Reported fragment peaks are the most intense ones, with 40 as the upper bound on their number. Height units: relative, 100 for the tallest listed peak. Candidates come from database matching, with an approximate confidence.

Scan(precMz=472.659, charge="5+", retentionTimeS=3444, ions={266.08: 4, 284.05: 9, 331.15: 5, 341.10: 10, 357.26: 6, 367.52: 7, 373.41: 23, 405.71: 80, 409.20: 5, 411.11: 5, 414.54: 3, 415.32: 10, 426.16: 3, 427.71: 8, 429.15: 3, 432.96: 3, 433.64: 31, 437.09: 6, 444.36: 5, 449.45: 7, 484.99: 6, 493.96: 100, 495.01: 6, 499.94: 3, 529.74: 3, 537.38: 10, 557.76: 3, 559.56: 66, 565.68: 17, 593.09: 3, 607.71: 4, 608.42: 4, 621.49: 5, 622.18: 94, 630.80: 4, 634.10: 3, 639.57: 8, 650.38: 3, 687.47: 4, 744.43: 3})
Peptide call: DESRRKWGGGIMGGKTQALLAK (90%)
Theoretical neutral mass: 2358.2590 Da; Backbone bonds with an ion: 5 of 21; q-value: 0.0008; Source protein: Large ribosomal subunit protein eL8 (rpl8, O13672); Residues: 227-248; Taxon: Schizosaccharomyces pombe; Peptide ends: one end was not made by the enzyme; Stretches of unproven order: D1-G10, G13-A18, L20-K22
Ion assignments: 331.15 -> y3; 415.32 -> b11^3; 444.36 -> y4; 493.96 -> y10^2; 559.56 -> y11^2; 565.68 -> b10^2; 622.18 -> b11^2; 639.57 -> b18^3; 687.47 -> b12^2

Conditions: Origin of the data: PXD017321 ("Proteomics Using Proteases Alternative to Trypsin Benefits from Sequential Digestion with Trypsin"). Sample organism: Schizosaccharomyces pombe OY26. Recorded for this sample: strain: oy26; material: whole cell lysate; extract: in-gel digest with AspN. Enzyme: Asp-N. Instrument and fragmentation method: LTQ Orbitrap Elite, CID. Fragments were measured at unit resolution, so match them within 0.5 m/z.